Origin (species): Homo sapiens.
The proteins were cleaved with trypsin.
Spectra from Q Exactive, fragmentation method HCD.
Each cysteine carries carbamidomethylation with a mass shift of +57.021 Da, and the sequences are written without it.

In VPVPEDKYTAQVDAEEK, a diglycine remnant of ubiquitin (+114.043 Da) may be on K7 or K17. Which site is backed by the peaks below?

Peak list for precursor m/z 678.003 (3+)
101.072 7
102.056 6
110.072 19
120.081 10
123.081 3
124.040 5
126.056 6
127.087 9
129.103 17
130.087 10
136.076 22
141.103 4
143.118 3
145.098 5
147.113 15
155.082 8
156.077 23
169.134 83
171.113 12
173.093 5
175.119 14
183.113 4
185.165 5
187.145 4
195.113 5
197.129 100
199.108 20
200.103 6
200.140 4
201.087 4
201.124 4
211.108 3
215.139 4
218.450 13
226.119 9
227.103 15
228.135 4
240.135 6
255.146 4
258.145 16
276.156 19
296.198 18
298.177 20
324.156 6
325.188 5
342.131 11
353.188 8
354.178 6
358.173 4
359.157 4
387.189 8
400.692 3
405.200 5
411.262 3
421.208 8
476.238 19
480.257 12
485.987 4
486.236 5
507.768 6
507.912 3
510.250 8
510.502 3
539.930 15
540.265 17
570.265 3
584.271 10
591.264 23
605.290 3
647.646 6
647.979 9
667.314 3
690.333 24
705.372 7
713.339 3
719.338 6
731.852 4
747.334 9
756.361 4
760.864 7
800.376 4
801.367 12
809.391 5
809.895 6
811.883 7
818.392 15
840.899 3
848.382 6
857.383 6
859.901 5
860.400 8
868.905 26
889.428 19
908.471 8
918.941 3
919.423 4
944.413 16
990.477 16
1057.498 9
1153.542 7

On the basis of y4 at 476.238, y5 at 591.264 and y6 at 690.333, the site that fits is K7, not K17. Modification site K7, peptide VPVPEDK(gg)YTAQVDAEEK.

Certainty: 99%
Fragment assignments:
immonium Q: 101.072
immonium E: 102.056
y1-H2O: 129.103
y1-NH3: 130.087
immonium Y: 136.076
int TA-CO: 145.098
y1: 147.113
int TA-H2O: 155.082
a2: 169.134
int TA: 173.093
b2: 197.129
int PE-CO: 199.108
int AQ: 200.103
int QV-CO: 200.140
int AE: 201.087
int PE: 227.103
int QV: 228.135
y2-H2O: 258.145
y2: 276.156
b3: 296.198
int PED: 342.131
int DK(gg): 358.173
y3-H2O: 387.189
y7-H2O++: 400.692
y3: 405.200
y4: 476.238
int PEDK(gg): 584.271
y5: 591.264
y6: 690.333
int PEDK(gg)Y: 747.334
y7-H2O: 800.376
y7-NH3: 801.367
y7: 818.392
int PEDK(gg)YT: 848.382
y14-H2O++: 859.901
y14-H2O++ isotope: 860.400
y14++: 868.905
y8: 889.428
y9: 990.477
y10: 1153.542